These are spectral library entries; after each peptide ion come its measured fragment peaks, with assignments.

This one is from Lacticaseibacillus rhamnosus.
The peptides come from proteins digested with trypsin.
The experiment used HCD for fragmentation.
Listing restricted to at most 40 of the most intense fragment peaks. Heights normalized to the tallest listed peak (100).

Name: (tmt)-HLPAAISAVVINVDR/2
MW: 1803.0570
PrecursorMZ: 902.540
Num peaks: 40
147.1972 5
147.3086 2
175.1191 20 y1
175.1562 3
176.1597 7
188.1597 3
228.8934 3
230.1703 27 tag ion
339.2339 11 a1
367.2293 70 b1
451.2767 3 b7-H2O(2+)
452.3191 10 a2
480.3135 64 b2
486.7953 6 b8-H2O(2+)
495.8000 3 b8(2+)
545.3347 4 b9(2+)
610.3566 3
616.3392 2 y5
648.4034 3 b4
671.4299 4
715.4111 2 y6
719.4386 4 b5
767.5782 2
822.5081 2
832.5241 2 b6
869.9943 3
893.5265 3 prec-H2O(2+)
972.5494 6 y9
1085.6294 5 y10
1089.6644 4 b9
1156.6678 4 y11
1188.7319 2 b10
1227.7053 3 y12
1307.7338 2 y13-NH3
1324.7585 100 y13
1437.8430 20 y14
1574.9008 7
1629.9496 6 b14
1645.9497 6
1646.9407 20
Confidence: very strong